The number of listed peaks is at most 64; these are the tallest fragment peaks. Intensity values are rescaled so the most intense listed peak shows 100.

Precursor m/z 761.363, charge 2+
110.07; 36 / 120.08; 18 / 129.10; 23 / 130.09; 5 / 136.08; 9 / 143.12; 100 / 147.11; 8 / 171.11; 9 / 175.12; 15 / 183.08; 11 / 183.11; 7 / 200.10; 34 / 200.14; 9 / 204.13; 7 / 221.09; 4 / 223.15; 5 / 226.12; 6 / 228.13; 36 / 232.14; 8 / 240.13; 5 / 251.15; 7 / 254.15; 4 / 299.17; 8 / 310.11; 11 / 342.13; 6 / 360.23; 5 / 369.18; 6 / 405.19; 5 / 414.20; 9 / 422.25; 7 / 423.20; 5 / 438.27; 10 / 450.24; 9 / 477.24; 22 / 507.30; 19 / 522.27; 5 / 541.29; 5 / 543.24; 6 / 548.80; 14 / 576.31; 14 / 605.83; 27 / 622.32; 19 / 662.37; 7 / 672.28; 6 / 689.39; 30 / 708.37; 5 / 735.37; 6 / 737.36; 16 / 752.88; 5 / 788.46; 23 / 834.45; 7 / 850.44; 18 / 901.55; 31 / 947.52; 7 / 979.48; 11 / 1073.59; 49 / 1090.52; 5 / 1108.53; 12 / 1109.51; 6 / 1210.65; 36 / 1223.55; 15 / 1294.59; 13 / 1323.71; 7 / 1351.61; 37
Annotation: 175.12 y1 | 232.14 y2 | 360.23 y3 | 507.30 y4 | 737.36 y6 | 850.44 y7 | 979.48 y8 | 1108.53 y9 | 1223.55 y10 | 1294.59 y11 | 1351.61 y12 | 171.11 b1 | 228.13 b2 | 299.17 b3 | 414.20 b4 | 543.24 b5 | 672.28 b6 | 1090.52 y9-18 | 143.12 a1 | 200.14 a2 | 120.08 imm F
Likeliest peptide: (cam)-IGADEEIDDFKGR 85%
Modified residues: carbamidomethylation on the N-terminus | Molecular formula: C64H100N18O25 | Protein match: Peptidyl-prolyl cis-trans isomerase-like 4 (PPIL4, Q8WUA2) | Protein positions: 191-203 | Neutral mass: 1520.711 Da | Stretches of unproven order: none

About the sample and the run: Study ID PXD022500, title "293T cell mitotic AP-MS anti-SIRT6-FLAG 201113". This one is from Homo sapiens. Paclitaxel-arrested 293T cells lysed, anti-FLAG immunoprecipitation, SDS-PAGE, in-gel tryptic digestion; nano-LC C18 120 min gradient, Q Exactive HF-X DDA, ion trap CID MS/MS; Sequest HT/Proteome Discoverer and SAINT scoring. The sample: strain: HEK293T; material: cells; treatment: paclitaxel (mitotic arrest); time: mitosis; medium: DMEM with 10% fetal bovine serum; extract: anti-FLAG immunoprecipitation, in-gel digest. Proteins were cut into peptides with trypsin. These are HCD spectra.